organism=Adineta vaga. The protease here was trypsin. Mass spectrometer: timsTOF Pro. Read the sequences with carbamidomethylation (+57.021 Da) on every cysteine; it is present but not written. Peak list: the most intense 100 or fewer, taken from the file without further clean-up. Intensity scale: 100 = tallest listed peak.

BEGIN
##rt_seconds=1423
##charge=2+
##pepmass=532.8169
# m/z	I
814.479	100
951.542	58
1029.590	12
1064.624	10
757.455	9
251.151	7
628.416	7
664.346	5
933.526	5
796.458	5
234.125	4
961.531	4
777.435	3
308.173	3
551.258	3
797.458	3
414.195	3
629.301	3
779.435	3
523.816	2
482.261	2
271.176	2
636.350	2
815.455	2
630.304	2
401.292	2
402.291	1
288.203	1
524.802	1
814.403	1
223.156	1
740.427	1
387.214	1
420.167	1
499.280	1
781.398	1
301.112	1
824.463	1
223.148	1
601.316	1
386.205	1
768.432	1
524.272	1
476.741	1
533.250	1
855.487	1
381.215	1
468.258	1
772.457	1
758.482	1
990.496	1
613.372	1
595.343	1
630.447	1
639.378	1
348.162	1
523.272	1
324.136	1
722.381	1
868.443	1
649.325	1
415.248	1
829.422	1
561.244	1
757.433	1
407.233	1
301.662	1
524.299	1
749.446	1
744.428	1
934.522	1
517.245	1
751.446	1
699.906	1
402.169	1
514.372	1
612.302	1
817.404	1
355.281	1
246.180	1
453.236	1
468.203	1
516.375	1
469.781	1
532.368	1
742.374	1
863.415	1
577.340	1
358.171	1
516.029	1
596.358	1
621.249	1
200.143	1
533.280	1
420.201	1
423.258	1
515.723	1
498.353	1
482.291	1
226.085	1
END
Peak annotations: {"288.203": "y(2)+ +IR", "401.292": "y(3)+ +I", "514.372": "y(4)+ +I", "628.416": "y(5)+ +N", "757.455": "y(6)+ +E", "814.479": "y(7)+ +G", "951.542": "y(8)+ +H", "251.151": "b(2)+ +LH", "308.173": "b(3)+ +G", "551.258": "b(5)+ +EN", "664.346": "b(6)+ +I", "777.435": "b(7)+ +I", "271.176": "y(2)-NH3+", "740.427": "y(6)-NH3+", "933.526": "y(8)-H2O+", "223.156": "a(2)+", "636.350": "a(6)+", "523.816": "precursor-H2O++", "524.299": "precursor-NH3++", "1064.624": "precursor+", "934.522": "y(8)-H2O+ iso1"}
Possible sequences:
1. LHGENIIIR: 99%
PTMs: none
Calculated mass: 1063.6138 Da
Mass error: +5.1 ppm
Explained intensity: 73%
Cleavages seen: 7 of 8
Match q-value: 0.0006
Observed mass: 1063.619 Da
Residues the ladder does not order: I8-R9